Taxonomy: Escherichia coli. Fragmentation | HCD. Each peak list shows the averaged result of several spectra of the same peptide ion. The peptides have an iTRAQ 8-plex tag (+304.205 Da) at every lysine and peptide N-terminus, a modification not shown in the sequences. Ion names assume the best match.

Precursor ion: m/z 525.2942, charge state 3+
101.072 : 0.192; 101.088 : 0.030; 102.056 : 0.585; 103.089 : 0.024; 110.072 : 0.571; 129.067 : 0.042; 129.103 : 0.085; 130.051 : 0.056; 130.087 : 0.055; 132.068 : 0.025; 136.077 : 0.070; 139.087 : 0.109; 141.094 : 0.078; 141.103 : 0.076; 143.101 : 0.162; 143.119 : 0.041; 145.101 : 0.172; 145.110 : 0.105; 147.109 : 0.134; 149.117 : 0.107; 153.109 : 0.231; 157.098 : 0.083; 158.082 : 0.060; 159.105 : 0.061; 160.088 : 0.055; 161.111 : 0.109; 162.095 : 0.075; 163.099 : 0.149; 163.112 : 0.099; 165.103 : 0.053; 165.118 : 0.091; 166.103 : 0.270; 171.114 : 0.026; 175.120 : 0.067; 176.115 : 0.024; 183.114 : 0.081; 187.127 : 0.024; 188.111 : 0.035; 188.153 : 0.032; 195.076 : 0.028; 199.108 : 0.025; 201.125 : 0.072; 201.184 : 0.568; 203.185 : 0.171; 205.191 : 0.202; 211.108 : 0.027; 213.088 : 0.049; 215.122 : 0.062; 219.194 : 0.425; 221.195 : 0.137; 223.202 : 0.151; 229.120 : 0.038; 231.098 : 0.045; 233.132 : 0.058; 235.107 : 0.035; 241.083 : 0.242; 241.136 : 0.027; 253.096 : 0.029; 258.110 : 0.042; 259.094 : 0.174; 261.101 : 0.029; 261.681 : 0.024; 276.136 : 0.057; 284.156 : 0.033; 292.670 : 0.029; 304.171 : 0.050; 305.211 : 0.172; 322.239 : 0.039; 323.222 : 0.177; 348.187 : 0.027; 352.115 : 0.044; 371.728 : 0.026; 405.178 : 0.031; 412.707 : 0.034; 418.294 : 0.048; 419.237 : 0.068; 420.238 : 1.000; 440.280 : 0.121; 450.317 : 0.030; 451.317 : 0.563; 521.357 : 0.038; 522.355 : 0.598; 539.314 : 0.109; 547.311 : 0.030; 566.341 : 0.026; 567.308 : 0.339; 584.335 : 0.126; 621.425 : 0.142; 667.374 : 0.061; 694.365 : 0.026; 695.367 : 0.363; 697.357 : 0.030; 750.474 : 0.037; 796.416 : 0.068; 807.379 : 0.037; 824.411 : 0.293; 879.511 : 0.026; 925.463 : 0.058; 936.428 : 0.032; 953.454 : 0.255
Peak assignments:
451.317 y1 +K
522.355 y2 +A
261.681 y2^2
621.425 y3 +V
750.474 y4 +E
879.511 y5 +E
420.238 b1 +D
567.308 b2 +F
695.367 b3 +Q
824.411 b4 +E
953.454 b5 +E
807.379 b4-17
936.428 b5-17
539.314 a2
667.374 a3
796.416 a4
925.463 a5
405.178 FQE internal
101.072 Imm-Q
102.056 Imm-E
305.211 cleaved tag
Potential peptides:
1. DFQEEVAK (prob. 99%)
Mods: only the fixed ones
Chemical formula: C56[13C]14H112N16[15N]2O22
Protein match: Formate dehydrogenase-O iron-sulfur subunit (fdoH, P0AAJ5)
Location: 25-32